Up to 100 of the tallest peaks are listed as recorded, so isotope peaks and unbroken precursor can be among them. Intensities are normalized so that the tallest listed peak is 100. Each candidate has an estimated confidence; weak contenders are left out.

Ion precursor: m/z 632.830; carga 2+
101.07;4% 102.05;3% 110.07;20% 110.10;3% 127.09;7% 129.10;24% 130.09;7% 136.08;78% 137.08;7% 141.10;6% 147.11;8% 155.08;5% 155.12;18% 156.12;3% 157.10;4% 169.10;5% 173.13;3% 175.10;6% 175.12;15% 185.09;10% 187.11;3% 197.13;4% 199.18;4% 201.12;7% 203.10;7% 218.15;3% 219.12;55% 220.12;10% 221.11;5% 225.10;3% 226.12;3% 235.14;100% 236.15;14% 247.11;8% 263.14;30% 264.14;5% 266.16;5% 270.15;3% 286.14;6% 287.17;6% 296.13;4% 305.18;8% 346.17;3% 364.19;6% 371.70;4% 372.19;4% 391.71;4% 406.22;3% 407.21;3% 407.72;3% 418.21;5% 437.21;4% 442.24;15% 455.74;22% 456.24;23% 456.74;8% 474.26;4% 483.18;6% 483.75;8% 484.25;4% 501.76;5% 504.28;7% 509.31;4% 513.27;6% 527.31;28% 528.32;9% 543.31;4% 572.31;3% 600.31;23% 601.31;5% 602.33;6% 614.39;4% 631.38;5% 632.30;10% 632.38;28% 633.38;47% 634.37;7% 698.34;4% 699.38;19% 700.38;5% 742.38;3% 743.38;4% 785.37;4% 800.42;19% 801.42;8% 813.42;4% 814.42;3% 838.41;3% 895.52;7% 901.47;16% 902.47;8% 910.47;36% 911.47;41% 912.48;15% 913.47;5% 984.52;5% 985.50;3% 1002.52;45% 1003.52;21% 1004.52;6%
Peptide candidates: {"YVTTTVSAHSAK": "high"}
Mods: none | Elemental formula: C55H89N15O19 | Intensity explained: 49% | Bond coverage: 10 of 11 | From protein: Gamma-tubulin complex component 2 (TUBGCP2, Q9BSJ2) | Precursor neutral mass: 1263.645 Da
Assignments: immonium H = 110.07; y1-H2O = 129.10; y1-NH3 = 130.09; immonium Y = 136.08; immonium Y iso1 = 137.08; y1 = 147.11; internal VS-H2O = 169.10; internal TT-H2O = 185.09; internal VS = 187.11; y2-NH3 = 201.12; internal TT = 203.10; y2 = 218.15; internal HS = 225.10; a2 = 235.14; a2 iso1 = 236.15; b2 = 263.14; b2 iso1 = 264.14; y3-H2O = 287.17; internal SAH = 296.13; y3 = 305.18; b3-H2O = 346.17; b3 = 364.19; y8-H2O++ = 391.71; y4 = 442.24; y10++ = 501.76; y5 = 513.27; y6 = 600.31; y6 iso1 = 601.31; y7 = 699.38; y7 iso1 = 700.38; y8 = 800.42; y8 iso1 = 801.42; y9 = 901.47; y9 iso1 = 902.47; y10-H2O = 984.52; y10-NH3 = 985.50; y10 = 1002.52; y10 iso1 = 1003.52

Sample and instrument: The sample comes from Homo sapiens. Sample details: run type: fraction series; strain: MHCC97H; material: cells; health: hepatocellular carcinoma; method: Q Exactive, data-dependent LC-MS/MS. MS/MS fragmentation: HCD.